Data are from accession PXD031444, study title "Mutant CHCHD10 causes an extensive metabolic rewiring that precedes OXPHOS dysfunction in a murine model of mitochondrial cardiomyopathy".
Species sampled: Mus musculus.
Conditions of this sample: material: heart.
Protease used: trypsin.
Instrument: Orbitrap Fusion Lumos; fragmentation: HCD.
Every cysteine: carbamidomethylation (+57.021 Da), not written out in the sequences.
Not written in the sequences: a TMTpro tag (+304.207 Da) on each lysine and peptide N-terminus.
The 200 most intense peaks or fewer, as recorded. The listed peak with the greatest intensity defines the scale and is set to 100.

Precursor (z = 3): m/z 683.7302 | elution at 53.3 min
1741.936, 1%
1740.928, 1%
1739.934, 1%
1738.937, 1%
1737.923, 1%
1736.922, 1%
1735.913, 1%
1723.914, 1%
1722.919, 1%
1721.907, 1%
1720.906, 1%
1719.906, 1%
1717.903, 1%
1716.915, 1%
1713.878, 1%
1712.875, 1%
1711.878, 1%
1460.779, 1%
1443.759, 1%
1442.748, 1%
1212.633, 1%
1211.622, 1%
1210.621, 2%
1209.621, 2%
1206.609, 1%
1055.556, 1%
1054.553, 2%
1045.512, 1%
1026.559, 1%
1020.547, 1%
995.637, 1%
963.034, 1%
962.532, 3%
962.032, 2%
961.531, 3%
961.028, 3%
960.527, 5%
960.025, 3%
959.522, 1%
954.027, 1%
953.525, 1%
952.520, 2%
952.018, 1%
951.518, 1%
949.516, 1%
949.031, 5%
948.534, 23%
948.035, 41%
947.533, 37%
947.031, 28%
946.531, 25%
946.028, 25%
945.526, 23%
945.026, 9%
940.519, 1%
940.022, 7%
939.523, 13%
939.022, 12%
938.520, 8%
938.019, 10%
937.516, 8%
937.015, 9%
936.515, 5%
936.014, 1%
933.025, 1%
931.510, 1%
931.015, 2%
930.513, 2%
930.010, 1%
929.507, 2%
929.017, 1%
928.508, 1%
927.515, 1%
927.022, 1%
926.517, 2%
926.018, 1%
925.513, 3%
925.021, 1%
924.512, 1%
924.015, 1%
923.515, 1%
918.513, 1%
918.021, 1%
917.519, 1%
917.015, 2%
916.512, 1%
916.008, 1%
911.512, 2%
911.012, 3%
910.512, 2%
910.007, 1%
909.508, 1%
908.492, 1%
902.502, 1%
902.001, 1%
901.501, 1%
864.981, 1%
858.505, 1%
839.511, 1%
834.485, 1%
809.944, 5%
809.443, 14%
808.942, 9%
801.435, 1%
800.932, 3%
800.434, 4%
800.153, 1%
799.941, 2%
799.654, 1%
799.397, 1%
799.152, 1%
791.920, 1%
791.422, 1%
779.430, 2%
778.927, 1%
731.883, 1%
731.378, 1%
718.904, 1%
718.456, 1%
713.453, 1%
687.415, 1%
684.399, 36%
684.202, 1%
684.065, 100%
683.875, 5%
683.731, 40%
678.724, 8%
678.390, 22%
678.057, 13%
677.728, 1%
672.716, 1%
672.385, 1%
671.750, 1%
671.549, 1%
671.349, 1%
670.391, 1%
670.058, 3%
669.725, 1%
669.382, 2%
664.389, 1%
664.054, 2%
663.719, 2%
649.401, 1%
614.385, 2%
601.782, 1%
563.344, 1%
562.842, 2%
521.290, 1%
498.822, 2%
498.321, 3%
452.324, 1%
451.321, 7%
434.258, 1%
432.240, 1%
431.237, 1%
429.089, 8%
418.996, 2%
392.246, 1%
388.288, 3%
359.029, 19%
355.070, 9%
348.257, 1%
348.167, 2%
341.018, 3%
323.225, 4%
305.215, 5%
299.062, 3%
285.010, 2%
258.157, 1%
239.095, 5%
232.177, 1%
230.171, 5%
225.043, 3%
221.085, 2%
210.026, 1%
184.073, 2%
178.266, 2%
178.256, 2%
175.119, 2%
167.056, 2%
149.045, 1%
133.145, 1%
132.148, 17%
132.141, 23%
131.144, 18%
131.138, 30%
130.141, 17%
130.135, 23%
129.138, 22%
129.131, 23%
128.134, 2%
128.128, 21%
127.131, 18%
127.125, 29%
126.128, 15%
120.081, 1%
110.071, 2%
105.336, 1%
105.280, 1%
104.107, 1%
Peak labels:
451.321 → y1+
995.637 → y5+
498.321 → y5++
562.842 → y6++
392.246 → b1+
649.401 → b3+
925.513 → b5+
1054.553 → b6+
1442.748 → b9+
799.941 → b10++
718.456 → y3-NH3+
779.430 → b4-NH3+
908.492 → b5-NH3+
791.422 → b10-NH3++
1026.559 → a6+
677.728 → p-H2O+++
678.057 → p-NH3+++
683.731 → p+++
120.081 → imm. F
305.215 → whole tag
126.128 → tag reporter
127.125 → tag reporter
127.131 → tag reporter
128.128 → tag reporter
128.134 → tag reporter
129.131 → tag reporter
129.138 → tag reporter
130.135 → tag reporter
130.141 → tag reporter
131.138 → tag reporter
131.144 → tag reporter
132.141 → tag reporter
132.148 → tag reporter
133.145 → tag reporter
452.324 → y1+ iso1
498.822 → y5++ iso1
563.344 → y6++ iso1
678.390 → p-NH3+++ iso1
678.724 → p-NH3+++ iso2
791.920 → b10-NH3++ iso1
926.517 → b5+ iso1
927.515 → b5+ iso2
1055.556 → b6+ iso1
1443.759 → b9+ iso1
Peptide candidates:
1. STRFEEFLQRK: fairly high
Modifications: only the fixed ones
Formula: C80[13C]14H151N21[15N]4O25
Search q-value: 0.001
Protein match: 2-oxoglutarate dehydrogenase complex component E1 (Ogdh, Q60597)
Protein positions: 261-271
Species: Mus musculus
Residues whose order the peaks leave open: T2-R3, F4-E5, F7-Q9